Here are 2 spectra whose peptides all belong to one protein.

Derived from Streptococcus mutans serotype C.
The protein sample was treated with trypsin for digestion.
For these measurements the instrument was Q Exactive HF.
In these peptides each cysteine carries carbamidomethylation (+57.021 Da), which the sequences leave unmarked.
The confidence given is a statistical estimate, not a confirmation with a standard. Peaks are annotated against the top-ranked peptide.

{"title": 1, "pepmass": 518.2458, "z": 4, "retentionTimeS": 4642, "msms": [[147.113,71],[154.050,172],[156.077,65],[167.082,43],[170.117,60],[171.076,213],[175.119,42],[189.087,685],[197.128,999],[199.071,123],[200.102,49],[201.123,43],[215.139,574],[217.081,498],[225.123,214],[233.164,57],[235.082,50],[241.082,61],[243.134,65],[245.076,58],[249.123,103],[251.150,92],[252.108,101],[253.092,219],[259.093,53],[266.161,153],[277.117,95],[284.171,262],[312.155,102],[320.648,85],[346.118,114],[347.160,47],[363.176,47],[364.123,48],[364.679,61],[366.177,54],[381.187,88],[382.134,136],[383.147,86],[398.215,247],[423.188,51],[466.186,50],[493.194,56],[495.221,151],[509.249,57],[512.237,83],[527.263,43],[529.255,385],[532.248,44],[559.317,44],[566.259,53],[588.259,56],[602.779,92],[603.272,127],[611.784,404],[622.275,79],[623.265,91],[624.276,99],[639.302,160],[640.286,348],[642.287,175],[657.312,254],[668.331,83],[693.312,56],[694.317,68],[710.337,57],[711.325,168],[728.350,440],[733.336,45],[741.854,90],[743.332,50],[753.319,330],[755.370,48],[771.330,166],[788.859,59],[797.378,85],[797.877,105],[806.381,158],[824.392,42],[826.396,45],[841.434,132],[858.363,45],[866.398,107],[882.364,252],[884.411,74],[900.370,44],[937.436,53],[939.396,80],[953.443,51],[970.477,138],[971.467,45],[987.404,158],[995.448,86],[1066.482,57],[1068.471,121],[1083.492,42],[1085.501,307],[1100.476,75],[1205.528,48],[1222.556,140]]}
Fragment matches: 189.087 is int(SE-CO), 215.139 is a2, 217.081 is int(SE), 728.350 is y6, 611.784 is y10++, 529.255 is y4, 640.286 is y5-NH3, 1085.501 is y9, 284.171 is y2, 657.312 is y5, 398.215 is y3, 253.092 is int(HD), 225.123 is b2-H2O, 711.325 is y6-NH3, 806.381 is y13++, 266.161 is y2-H2O, 495.221 is int(IHDE), 1222.556 is y10, 970.477 is y8, 382.134 is int(HDE), 841.434 is y7, 603.272 is y10-NH3++, 199.071 is int(SE-H2O), 1068.471 is y9-NH3, 797.877 is y13-NH3++, 249.123 is int(EF-CO), 312.155 is b3-H2O, 252.108 is int(NH), 277.117 is int(EF), 251.150 is int(IH), 602.779 is y10-H2O++, 741.854 is y12++, 381.187 is y3-NH3, 383.147 is int(MNH), 797.378 is y13-H2O++, 320.648 is y5-NH3++, 668.331 is y11++, 147.113 is y1, 243.134 is b2, 241.082 is int(EE-H2O), 364.679 is y6++, 245.076 is int(DE), 493.194 is int(SEEF), 366.177 is int(IHD), 259.093 is int(EE), 953.443 is y8-NH3, 200.102 is int(AQ), 364.123 is int(HDE-H2O), 1205.528 is y10-NH3, 527.263 is int(EFIH), 201.123 is int(LS)
Proposed peptide: ELSEEFIHDELAQMNHK (99%)

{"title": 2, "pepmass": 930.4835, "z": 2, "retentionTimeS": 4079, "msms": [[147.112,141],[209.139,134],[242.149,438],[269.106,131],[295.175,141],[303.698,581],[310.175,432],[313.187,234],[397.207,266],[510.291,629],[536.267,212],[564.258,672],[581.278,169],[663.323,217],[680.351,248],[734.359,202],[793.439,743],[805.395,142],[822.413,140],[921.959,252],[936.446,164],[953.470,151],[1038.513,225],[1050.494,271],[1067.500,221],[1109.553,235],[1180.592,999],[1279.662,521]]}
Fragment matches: 1180.592 is y11, 793.439 is y7, 564.258 is b5-NH3, 510.291 is y4, 1279.662 is y12, 242.149 is b2, 310.175 is y2, 1050.494 is b10-NH3, 397.207 is y3, 921.959 is parent-NH3++, 680.351 is b6, 1109.553 is y10, 313.187 is b3, 1038.513 is y9, 1067.500 is b10, 663.323 is b6-NH3, 734.359 is b7-NH3, 581.278 is b5, 936.446 is b9-NH3, 953.470 is b9, 805.395 is b8-NH3, 147.112 is y1, 295.175 is b3-H2O, 822.413 is b8, 269.106 is int(MH)
Proposed peptide: QLAMHVAAMNPSVLSYK (99%)

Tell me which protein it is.
Elongation factor Ts (tsf, Q8DS12).

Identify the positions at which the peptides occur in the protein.
QLAMHVAAMNPSVLSYK (181-197), ELSEEFIHDELAQMNHK (198-214).

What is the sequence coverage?
They cover 10% of the protein, 34 of its 348 residues.